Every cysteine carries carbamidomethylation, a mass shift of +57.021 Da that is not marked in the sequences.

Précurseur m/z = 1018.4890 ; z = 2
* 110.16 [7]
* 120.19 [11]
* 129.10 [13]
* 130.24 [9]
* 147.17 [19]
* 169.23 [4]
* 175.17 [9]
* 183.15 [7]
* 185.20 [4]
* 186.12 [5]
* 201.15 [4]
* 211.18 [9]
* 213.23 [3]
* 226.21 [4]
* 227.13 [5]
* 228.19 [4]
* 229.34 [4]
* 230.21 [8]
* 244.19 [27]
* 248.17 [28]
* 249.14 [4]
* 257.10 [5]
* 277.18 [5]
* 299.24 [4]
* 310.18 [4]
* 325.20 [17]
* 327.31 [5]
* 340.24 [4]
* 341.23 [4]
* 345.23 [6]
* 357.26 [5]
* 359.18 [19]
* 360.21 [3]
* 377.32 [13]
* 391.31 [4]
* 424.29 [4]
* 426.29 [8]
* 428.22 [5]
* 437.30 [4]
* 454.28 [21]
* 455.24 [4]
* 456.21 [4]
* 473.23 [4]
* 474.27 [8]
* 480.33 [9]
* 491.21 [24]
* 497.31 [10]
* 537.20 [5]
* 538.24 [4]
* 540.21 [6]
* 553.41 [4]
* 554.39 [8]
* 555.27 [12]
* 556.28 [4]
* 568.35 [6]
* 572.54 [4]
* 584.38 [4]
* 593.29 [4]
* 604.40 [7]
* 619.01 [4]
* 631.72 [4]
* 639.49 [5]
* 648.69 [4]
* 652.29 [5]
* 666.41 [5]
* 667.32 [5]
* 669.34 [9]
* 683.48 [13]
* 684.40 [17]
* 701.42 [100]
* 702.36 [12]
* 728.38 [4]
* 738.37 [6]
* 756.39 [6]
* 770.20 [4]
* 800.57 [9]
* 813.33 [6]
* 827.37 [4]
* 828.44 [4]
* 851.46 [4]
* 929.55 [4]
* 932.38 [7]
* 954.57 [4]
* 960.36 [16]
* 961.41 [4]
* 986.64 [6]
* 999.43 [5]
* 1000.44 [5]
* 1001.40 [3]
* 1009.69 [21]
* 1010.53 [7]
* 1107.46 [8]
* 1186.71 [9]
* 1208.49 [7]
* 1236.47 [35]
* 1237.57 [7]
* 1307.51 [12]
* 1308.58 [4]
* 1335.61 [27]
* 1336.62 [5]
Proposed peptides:
* RN(-nh3)GGEATSGFFEVPLNETK, 0.70
Measured neutral mass: 2034.963 Da
Peak annotations: {"y1": 147.17, "y2": 248.17, "y3": 377.32, "y4": 491.21, "y5": 604.40, "y6": 701.42, "y7": 800.57, "y8": 929.55, "b5": 497.31, "b6": 568.35, "b7": 669.34, "b8": 756.39, "b9": 813.33, "b10": 960.36, "b11": 1107.46, "b11^2": 554.39, "b12": 1236.47, "b13": 1335.61, "y2-H2O": 230.21, "y3-H2O": 359.18, "y4-H2O": 473.23, "y4-NH3": 474.27, "y6-H2O": 683.48, "b5-NH3": 480.33, "b7-NH3": 652.29, "b8-H2O": 738.37, "a2": 226.21, "a4": 340.24, "a6": 540.21, "a8": 728.38, "a1 or y1-H2O": 129.10, "y6-NH3 or y12^2": 684.40, "precursor-H2O^2": 1009.69, "F immonium": 120.19, "y6 13C": 702.36, "b10 13C": 961.41, "b12 13C": 1237.57, "b13 13C": 1336.62}

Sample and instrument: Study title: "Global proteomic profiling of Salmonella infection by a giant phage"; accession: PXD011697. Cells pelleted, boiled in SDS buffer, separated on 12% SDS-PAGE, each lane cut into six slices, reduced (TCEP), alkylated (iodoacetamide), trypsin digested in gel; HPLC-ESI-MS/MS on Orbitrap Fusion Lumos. Sample conditions: organism: Salmonella enterica serovar Typhimurium; material: cells; medium: M9CA medium with glucose. Cleaved with trypsin. Data were collected on Orbitrap Fusion Lumos. Low-resolution MS/MS; allow 0.5 m/z on fragment masses.